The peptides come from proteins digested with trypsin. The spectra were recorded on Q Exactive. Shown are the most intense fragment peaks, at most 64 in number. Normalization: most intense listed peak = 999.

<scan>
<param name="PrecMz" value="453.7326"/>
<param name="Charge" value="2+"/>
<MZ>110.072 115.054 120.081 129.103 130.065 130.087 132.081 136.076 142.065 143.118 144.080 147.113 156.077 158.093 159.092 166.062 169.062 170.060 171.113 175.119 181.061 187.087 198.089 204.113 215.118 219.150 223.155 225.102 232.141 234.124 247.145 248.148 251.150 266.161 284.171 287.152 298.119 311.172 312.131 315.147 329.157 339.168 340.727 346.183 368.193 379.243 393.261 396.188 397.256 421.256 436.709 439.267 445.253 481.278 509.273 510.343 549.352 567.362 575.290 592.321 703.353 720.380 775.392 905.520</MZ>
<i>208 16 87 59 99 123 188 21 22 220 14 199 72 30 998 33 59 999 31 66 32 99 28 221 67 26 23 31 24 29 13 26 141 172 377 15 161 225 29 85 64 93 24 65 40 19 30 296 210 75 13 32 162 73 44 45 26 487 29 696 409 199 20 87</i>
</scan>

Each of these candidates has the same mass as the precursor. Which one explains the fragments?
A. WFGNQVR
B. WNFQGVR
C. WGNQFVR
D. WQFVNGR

WQFVNGR, option D.

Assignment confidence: 99%
Interpreted peaks: imm F (120.081), y1-NH3 (158.093), imm W (159.092), y1 (175.119), y2 (232.141), a2 (287.152), b2-NH3 (298.119), b2 (315.147), y3-NH3 (329.157), y3 (346.183), y4 (445.253), y5-NH3 (575.290), y5 (592.321), y6-NH3 (703.353), y6 (720.380)